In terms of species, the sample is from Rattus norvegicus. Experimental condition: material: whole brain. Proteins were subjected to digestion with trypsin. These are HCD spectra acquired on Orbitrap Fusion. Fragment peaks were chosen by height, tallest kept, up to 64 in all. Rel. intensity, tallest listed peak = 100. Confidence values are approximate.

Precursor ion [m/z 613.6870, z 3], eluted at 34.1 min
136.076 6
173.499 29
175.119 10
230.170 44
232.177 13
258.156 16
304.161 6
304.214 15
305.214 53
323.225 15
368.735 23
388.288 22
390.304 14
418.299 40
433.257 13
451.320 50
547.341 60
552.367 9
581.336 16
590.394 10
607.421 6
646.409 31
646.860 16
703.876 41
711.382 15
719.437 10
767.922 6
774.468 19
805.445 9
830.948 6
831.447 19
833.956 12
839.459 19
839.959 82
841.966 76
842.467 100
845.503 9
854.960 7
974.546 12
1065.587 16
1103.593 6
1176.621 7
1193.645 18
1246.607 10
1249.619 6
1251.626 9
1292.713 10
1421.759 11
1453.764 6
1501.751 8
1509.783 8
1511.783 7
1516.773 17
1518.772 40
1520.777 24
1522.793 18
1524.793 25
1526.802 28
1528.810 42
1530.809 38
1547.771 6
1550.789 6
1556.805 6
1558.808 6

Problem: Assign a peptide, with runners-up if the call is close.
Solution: [+304.2071]-LEVQAEEERK[+304.2071]
Estimated probability: 99%

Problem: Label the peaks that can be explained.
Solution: {"y1": 451.32, "y2": 607.42, "y2^2+": 304.21, "y3^2+": 368.74, "y4^2+": 433.26, "y6": 1065.59, "y7": 1193.65, "y8": 1292.71, "y8^2+": 646.86, "y9": 1421.76, "y9^2+": 711.38, "b1": 418.30, "b2": 547.34, "b3": 646.41, "b4": 774.47, "b5": 845.50, "b6": 974.55, "b7": 1103.59, "y2-17": 590.39, "y3-17": 719.44, "y7-17": 1176.62, "a1": 390.30, "intact tag": 305.21}

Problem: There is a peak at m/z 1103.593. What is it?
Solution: Ion b7 is the peak at m/z 1103.593: the first 7 residues (LEVQAEE), charge 1+.